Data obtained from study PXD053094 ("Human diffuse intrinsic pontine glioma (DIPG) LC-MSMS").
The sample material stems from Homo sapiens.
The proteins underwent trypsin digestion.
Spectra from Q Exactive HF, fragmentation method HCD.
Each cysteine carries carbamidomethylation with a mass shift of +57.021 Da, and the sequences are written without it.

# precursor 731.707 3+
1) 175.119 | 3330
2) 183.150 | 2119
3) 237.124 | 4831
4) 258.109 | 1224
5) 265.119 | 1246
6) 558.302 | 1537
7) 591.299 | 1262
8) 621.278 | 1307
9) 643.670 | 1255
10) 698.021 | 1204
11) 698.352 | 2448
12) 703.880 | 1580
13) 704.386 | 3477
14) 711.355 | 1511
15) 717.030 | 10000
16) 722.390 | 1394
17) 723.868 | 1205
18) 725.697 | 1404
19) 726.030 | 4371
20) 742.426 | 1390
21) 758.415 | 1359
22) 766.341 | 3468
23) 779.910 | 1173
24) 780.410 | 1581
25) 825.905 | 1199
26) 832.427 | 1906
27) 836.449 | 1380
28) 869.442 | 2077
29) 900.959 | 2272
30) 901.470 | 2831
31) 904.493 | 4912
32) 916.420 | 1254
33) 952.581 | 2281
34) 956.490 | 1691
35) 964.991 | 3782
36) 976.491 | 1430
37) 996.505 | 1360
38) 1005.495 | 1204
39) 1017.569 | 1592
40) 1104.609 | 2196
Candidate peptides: unidentified
Neutral mass: 2192.099 Da